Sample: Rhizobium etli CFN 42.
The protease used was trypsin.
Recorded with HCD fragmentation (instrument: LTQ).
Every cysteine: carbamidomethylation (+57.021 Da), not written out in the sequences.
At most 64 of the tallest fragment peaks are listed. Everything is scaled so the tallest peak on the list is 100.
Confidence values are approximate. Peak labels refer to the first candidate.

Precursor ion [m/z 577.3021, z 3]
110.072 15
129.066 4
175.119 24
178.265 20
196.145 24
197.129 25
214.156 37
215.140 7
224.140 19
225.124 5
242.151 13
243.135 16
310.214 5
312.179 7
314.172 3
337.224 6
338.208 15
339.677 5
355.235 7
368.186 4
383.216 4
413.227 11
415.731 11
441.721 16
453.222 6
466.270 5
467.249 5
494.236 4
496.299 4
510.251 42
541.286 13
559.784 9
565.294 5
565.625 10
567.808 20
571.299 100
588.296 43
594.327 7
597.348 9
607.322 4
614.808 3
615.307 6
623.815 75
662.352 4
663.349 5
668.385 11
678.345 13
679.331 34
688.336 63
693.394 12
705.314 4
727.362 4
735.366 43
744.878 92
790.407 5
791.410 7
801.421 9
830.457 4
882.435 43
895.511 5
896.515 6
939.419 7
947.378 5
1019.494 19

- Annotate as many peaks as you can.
  175.119: y1 | 312.179: y2 | 413.227: y3 | 541.286: y4 | 678.345: y5 | 339.677: y5^2+ | 735.366: y6 | 368.186: y6^2+ | 882.435: y7 | 441.721: y7^2+ | 1019.494: y8 | 510.251: y8^2+ | 559.784: y9^2+ | 588.296: y10^2+ | 623.815: y11^2+ | 688.336: y12^2+ | 744.878: y13^2+ | 801.421: y14^2+ | 242.151: b2 | 355.235: b3 | 614.808: y11-H2O^2+ | 615.307: y11-NH3^2+ | 679.331: y12-H2O^2+ | 224.140: b2-H2O | 225.124: b2-NH3 | 337.224: b3-H2O | 338.208: b3-NH3 | 466.270: b4-H2O | 467.249: b4-NH3 | 594.327: b6-H2O | 693.394: b7-H2O | 830.457: b8-H2O | 415.731: b8-H2O^2+ | 214.156: a2 | 571.299: parent-H2O^3+ | 129.066: AG internal | 215.140: LE-CO internal | 243.135: LE internal | 314.172: LEA internal | 110.072: immonium H

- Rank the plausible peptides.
  #1 QLLEAGVHFGHQTHR: 0.99